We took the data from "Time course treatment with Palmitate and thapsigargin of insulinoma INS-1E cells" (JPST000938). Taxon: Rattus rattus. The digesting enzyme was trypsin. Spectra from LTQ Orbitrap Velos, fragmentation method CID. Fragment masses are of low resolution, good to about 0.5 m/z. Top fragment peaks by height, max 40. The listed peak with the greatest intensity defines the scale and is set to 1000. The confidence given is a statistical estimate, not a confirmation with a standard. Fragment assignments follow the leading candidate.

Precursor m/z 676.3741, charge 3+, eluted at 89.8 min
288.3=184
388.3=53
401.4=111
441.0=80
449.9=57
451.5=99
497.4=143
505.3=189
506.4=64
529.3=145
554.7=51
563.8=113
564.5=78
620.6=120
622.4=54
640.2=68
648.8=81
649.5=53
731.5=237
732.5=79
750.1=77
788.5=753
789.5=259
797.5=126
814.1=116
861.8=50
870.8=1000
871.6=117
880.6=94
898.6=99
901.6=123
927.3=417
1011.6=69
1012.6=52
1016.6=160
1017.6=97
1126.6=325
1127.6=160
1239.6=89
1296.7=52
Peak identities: 288.3 is y2, 401.4 is y3, 529.3 is y4, 731.5 is y5, 788.5 is y6, 901.6 is y7, 451.5 is y7^2, 1016.6 is y8, 505.3 is b2, 797.5 is b4, 898.6 is b5, 449.9 is b5^2, 1011.6 is b6, 1126.6 is b7, 563.8 is b7^2, 1239.6 is b8, 620.6 is b8^2, 1296.7 is b9, 648.8 is b9^2, 750.1 is b10^2, 814.1 is b11^2, 870.8 is b12^2, 927.3 is b13^2, 880.6 is b5-H2O, 554.7 is b7-H2O^2, 506.4 is b2 iso1, 732.5 is y5 iso1, 789.5 is y6 iso1, 1012.6 is b6 iso1, 1017.6 is y8 iso1, 1127.6 is b7 iso1
Candidate: [+304.2054]-TVYETLDIGW[+15.9949]QLLR
Chance of being right: 90%
Mods: an iTRAQ 8-plex tag on the N-terminus and oxidation on W10
Precursor mass error: -1.8 ppm
Matched intensity: 89%
Bonds covered: 11 of 13
From protein: V-type proton ATPase subunit B, brain isoform (Atp6v1b2, P62815)
Location: 472-485
Observed mass: 2026.100 Da
Order taken from the database: T1-V2, Y3-E4